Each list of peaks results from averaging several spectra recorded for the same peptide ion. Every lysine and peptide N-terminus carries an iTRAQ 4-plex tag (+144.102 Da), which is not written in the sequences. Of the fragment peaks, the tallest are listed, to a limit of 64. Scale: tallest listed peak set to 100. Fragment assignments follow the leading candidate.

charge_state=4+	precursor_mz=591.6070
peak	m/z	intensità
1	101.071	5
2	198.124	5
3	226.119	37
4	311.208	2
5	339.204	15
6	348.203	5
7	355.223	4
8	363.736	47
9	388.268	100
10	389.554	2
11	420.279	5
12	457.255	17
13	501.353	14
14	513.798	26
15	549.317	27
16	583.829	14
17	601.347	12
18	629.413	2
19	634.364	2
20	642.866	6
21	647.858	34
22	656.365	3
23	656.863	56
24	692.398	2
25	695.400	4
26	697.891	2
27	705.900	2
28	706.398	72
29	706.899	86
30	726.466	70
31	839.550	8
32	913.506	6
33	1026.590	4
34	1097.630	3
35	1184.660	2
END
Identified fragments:
- 388.27: y2
- 501.35: y3
- 629.41: y4
- 726.47: y5
- 363.74: y5++
- 839.55: y6
- 420.28: y6++
- 695.40: b3
- 348.20: b3++
- 913.51: b5
- 457.26: b5++
- 1026.59: b6
- 513.80: b6++
- 1097.63: b7
- 549.32: b7++
- 1184.66: b8
- 656.86: b9++
- 706.40: b10++
- 355.22: y5-NH3++
- 583.83: b8-H2O++
- 647.86: b9-H2O++
- 198.12: int. PQ-CO
- 226.12: int. PQ
- 339.20: int. LPQ
- 101.07: Q immonium
- 706.90: b10++ isotope
Candidates:
1. KYDAFLASQVILPQIPK | 0.99
Molecular formula: C104[13C]9H183N24[15N]3O27
Explained intensity: 95%
Bond coverage: 12 of 16
Order not fixed by the main ion series: K1-D3, A4-F5, P16-K17

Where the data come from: The sample was sourced from Plasmodium falciparum. The method of fragmentation was HCD.